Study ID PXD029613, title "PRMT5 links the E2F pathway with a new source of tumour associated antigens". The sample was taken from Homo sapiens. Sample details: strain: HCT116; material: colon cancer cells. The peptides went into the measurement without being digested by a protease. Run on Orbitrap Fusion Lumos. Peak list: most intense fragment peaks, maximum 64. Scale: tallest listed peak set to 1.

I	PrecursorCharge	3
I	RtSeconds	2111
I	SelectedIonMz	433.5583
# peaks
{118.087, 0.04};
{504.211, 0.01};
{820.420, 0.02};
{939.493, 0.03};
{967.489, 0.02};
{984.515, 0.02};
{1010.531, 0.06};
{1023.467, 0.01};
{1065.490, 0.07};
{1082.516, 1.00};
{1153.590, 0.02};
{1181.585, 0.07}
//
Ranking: {"RERHPGSFDVV": 0.90}
Modified residues: none; Chemical formula: C56H87N19O17; Mass error: +0.3 ppm; Intensity explained: 93%; Cleavages seen: 4 of 10; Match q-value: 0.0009; Precursor neutral mass: 1297.653 Da
Ion assignments:
m/z 118.09: y1
m/z 504.21: internal-PGSFD
m/z 820.42: b7
m/z 939.49: a8
m/z 967.49: b8
m/z 1065.49: b9-NH3
m/z 1082.52: b9
m/z 1153.59: a10
m/z 1181.59: b10